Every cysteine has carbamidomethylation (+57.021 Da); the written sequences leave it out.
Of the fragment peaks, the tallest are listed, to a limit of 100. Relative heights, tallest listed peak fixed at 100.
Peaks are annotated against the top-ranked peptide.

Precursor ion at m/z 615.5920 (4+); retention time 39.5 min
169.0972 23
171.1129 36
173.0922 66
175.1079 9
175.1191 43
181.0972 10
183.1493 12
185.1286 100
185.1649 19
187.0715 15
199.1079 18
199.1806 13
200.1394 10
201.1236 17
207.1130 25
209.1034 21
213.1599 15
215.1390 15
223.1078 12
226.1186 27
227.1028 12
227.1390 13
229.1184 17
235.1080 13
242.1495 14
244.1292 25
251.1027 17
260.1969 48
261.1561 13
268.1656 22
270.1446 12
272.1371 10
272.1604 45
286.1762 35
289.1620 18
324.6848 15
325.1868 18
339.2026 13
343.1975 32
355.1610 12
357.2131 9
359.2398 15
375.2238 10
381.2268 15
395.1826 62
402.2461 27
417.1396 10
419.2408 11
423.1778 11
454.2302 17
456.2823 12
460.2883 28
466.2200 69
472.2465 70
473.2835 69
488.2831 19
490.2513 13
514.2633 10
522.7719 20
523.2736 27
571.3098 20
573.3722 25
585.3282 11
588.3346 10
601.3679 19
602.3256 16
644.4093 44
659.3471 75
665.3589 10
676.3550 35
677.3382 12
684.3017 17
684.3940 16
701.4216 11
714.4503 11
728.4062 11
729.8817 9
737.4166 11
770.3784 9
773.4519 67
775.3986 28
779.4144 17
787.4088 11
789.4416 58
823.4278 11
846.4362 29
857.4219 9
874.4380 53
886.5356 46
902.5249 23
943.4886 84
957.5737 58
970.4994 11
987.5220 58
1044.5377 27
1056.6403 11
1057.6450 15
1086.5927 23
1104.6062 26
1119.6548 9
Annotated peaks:
y1 +R: 175.1191
y2 +N: 289.1620
y3 +L: 402.2461
y4 +A: 473.2835
y5 +E: 602.3256
y6 +G: 659.3471
y7 +Q: 787.4088
y8 +S: 874.4380
y9 +I: 987.5220
y10 +V: 1086.5927
y12^2+ +DK: 665.3589
y13^2+ +E: 729.8817
y14^2+ +V: 779.4144
b3 +AWH: 395.1826
b4 +A: 466.2200
b6 +PI: 676.3550
b7 +I: 789.4416
b8 +I: 902.5249
y2-17: 272.1371
y7-17: 770.3784
y9-17: 970.4994
b13-17^2+: 728.4062
internal-DKV: 343.1975
internal-HAPI: 419.2408
internal-DKVI: 456.2823
Sequences that fit:
#1 AWHAPIIIVEDKVISQGEALNR (prob. 99%)
Molecular formula: C111H179N31O32 | Calculated mass: 2458.3332 Da | Error: +2.3 ppm | Share of listed intensity explained: 31% | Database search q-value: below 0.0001 | From protein: Glutaredoxin (VSAL_I1529, B6ELB1) | Protein positions: 66-87 | Measured neutral mass: 2458.339 Da | Residues the ladder does not order: A1-H3, P5-I6, D11-K12
Likely also present: AITPAVWDDLK, charge 2, m/z 614.83; its peaks: b2 185.1286, y2 260.1969, b3 286.1762, y3 375.2238, y4 490.2513, y6 775.3986, y7 846.4362, y8 943.4886, y9 1044.5377

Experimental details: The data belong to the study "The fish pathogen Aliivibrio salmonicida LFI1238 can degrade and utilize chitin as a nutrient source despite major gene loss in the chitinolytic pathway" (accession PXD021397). The sample comes from Aliivibrio salmonicida LFI1238. Proteolytic enzyme: trypsin. Tandem mass spectra were obtained on Q Exactive by means of HCD fragmentation.